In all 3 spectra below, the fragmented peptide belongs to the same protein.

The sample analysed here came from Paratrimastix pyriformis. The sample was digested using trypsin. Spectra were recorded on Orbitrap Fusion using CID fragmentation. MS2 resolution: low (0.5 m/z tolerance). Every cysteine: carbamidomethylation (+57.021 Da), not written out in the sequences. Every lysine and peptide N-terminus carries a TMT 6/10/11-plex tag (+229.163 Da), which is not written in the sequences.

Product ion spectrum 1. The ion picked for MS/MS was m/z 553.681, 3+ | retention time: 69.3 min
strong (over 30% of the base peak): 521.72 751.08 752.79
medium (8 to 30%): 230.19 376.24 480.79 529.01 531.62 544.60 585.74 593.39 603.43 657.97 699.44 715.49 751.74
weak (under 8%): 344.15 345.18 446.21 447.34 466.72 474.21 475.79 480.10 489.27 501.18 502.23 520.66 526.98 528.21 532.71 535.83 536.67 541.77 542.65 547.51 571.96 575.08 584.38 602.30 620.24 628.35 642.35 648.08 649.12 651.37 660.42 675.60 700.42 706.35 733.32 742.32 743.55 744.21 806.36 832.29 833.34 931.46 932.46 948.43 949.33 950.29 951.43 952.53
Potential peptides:
#1 DEEKPLIK, 0.99
Matched peaks:
345.18  b1
376.24  y1
474.21  b2
480.79  b4²⁺
489.27  y2
529.01  y5²⁺
585.74  b6²⁺
593.39  y6²⁺
642.35  b7²⁺
657.97  y7²⁺
699.44  y4
700.42  y4 M+1

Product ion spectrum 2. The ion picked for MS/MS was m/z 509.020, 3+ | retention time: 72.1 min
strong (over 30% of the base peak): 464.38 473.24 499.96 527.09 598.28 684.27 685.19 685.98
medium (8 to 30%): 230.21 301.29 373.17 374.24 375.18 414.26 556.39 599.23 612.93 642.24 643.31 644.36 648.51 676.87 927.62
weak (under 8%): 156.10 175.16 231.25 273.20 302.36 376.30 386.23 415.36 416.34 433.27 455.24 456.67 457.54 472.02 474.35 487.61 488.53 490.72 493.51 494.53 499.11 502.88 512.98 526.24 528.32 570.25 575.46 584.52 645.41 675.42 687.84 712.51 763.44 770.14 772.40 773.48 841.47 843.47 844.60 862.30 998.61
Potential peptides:
#1 ALLAPKPK, 0.99
Matched peaks:
273.20  a1
301.29  b1
386.23  a2
414.26  b2
415.36  b2 M+1
464.38  y4²⁺
473.24  y2
474.35  y2 M+1
499.96  y5²⁺
527.09  b6²⁺
556.39  y6²⁺
598.28  b4
599.23  b4 M+1
612.93  y7²⁺
927.62  y4
998.61  y5

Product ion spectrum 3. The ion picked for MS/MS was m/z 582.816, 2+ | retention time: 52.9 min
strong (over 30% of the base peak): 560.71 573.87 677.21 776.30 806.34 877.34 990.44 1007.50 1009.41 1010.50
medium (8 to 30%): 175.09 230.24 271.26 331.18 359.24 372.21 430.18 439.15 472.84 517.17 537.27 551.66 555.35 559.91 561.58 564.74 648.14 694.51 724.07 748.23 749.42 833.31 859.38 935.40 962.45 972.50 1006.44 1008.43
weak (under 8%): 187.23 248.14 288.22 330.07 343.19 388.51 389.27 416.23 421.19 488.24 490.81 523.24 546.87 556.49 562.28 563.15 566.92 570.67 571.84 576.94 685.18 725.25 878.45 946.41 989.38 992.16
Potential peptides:
#1 EGTCVTLR, 0.99
Matched peaks:
175.09  y1
288.22  y2
331.18  a1
359.24  b1
372.21  y3-NH3
389.27  y3
416.23  b2
488.24  y4
517.17  b3
573.87  p-H2O²⁺
648.14  y5
677.21  b4
749.42  y6
776.30  b5
806.34  y7
859.38  b6-H2O
877.34  b6
878.45  b6 M+1
962.45  a7
972.50  b7-H2O
990.44  b7

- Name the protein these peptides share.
  Ribosomal protein L1 (PAPYR_10299, A0ABQ8UA40).

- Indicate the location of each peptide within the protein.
  DEEKPLIK (71-78), EGTCVTLR (194-201), ALLAPKPK (280-287).

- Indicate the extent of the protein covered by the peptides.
  That is 24 of 531 residues, so 5%.